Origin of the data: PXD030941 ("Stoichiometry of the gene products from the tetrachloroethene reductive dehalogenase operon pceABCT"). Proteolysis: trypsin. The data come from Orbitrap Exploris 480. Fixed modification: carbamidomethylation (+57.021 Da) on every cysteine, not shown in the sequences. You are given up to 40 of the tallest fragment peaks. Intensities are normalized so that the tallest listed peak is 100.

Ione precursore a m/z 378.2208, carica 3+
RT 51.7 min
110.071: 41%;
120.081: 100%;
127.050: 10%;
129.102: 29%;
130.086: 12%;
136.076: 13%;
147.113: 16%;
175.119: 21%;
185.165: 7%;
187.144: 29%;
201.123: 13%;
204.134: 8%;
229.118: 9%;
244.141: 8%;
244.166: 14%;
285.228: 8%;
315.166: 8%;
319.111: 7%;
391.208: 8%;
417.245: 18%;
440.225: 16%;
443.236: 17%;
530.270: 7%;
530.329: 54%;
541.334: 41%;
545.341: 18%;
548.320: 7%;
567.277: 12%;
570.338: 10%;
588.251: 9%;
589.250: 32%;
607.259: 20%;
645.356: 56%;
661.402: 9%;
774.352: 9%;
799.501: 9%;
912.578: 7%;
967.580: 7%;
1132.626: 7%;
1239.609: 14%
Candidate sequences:
  KLTFLSPNGR, probability 0.70
Observed mass: 1131.641 Da
Assignments:
immonium F: 120.081
y_1+: 175.119
y_4+: 443.236
y_5+: 530.270